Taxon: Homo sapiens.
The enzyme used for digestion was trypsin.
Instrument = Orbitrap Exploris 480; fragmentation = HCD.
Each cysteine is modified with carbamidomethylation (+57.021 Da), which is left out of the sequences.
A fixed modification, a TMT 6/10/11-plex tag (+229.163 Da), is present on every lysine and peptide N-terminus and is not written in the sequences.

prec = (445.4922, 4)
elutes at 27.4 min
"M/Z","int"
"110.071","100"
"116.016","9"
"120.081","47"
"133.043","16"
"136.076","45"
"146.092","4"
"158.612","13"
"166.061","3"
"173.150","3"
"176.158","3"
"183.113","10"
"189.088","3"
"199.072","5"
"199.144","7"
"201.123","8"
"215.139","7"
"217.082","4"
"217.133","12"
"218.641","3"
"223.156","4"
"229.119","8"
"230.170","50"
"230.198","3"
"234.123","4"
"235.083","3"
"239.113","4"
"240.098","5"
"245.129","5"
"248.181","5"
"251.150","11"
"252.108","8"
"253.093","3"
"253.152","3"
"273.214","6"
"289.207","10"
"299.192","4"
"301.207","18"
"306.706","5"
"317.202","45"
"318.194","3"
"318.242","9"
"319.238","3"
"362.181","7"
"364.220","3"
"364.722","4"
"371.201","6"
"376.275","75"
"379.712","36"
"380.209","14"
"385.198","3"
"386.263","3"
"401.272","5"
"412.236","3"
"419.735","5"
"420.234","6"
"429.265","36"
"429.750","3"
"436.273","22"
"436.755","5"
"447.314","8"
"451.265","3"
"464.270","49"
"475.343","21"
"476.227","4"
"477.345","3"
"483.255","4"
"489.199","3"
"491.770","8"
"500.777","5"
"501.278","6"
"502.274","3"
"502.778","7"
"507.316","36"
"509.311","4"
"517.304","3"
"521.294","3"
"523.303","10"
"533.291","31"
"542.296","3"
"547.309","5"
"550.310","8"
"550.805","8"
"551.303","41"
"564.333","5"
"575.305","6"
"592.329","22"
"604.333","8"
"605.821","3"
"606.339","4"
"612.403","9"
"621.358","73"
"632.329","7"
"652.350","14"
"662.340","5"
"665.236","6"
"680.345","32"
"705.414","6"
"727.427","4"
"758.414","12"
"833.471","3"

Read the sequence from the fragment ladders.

At charge 4+, a precursor m/z of 445.4922 gives a neutral mass of 1777.940 Da.

y series read C-terminus first; origin at water plus a proton (19.018):
y1 376.275: +357.257 = K(+229.16)
y2 507.316: +131.041 = M
y3 621.358: +114.042 = N
y4 758.414: +137.056 = H
Difference between MH+ and the last y ion: 1020.53 = an unread stretch

b series, N-terminal end first, starting from the mass of a proton (1.007):
b1 317.202: +316.195 = S with the terminal +229.16
b2 464.270: +147.068 = F
b3 551.303: +87.033 = S
b4 680.345: +129.042 = E

Given the precursor mass, the b ion at 680.345 and the y ion at 758.414 break bonds that are 341.20 apart: an unread stretch

Reading, N- to C-terminus: SFSE(341.20 Da)HNMK (unresolved stretches are given as masses).

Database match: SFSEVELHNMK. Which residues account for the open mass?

- VEL: calculated 341.195, observed 341.20
Its calculated mass is 1777.944 Da, and the precursor gives 1777.940.

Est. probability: 0.99
Peak identities:
376.275	y1 +K
507.316	y2 +M
621.358	y3 +N
758.414	y4 +H
379.712	y4(2+)
500.777	y6(2+) +EL
550.310	y7(2+) +V
317.202	b1 +S
464.270	b2 +F
551.303	b3 +S
680.345	b4 +E
604.333	y3-NH3
371.201	y4-NH3(2+)
491.770	y6-H2O(2+)
605.821	y8-H2O(2+)
533.291	b3-H2O
662.340	b4-H2O
289.207	a1
436.273	a2
523.303	a3
652.350	a4
189.088	SE-CO internal
199.072	SE-H2O internal
201.123	EV-CO internal
217.082	SE internal
223.156	LH-CO internal
229.119	EV internal
251.150	LH internal
252.108	HN internal
110.071	H immonium
120.081	F immonium
230.170	cleaved tag
501.278	y6(2+) 13C